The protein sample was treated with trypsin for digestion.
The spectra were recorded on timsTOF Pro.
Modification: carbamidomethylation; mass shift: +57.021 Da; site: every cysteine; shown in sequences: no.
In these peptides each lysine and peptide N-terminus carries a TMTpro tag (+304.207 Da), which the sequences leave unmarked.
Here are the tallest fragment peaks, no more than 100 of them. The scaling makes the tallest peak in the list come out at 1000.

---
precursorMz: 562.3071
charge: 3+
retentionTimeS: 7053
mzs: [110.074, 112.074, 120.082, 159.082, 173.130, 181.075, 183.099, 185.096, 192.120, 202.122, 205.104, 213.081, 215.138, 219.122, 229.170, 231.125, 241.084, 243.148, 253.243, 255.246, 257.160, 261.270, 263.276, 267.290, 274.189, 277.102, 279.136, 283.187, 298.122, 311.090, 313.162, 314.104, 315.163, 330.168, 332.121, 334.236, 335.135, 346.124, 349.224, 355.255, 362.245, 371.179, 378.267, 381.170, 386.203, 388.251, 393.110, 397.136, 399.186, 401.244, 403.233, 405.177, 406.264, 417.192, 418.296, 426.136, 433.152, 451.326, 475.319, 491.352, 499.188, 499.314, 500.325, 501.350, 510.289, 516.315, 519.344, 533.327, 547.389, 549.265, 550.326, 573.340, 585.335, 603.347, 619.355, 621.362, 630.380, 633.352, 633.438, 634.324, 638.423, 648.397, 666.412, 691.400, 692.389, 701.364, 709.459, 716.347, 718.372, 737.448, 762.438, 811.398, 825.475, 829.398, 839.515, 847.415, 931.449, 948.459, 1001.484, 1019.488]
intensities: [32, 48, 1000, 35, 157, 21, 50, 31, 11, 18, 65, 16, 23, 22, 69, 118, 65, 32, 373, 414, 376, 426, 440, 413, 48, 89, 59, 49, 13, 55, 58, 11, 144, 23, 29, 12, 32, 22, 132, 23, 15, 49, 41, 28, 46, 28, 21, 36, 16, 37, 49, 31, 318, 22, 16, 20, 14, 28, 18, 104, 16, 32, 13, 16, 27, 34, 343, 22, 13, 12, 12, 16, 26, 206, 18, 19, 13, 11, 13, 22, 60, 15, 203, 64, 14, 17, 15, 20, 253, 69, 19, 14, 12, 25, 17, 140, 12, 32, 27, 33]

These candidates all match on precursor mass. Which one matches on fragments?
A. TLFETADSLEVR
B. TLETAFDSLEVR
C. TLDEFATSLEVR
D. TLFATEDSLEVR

D = TLFATEDSLEVR. Tally of matched b and y ions: 10 for A, 9 for B, 7 for C and 13 for D.

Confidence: high
Peaks accounted for: 120.082: immonium F; 257.160: y(2)-NH3; 519.344: b(2); 406.264: b(1); 718.372: y(6); 603.347: y(5); 666.412: b(3); 847.415: y(7); 491.352: a(2); 737.448: b(4); 638.423: a(3); 403.233: y(3); 274.189: y(2); 386.203: y(3)-NH3; 378.267: a(1); 516.315: y(4); 1019.488: y(9); 948.459: y(8); 1001.484: y(9)-H2O; 585.335: y(5)-H2O; 829.398: y(7)-H2O; 330.168: SLE internal; 346.124: TED internal; 202.122: y(3)++; 709.459: a(4); 648.397: b(3)-H2O; 931.449: y(8)-NH3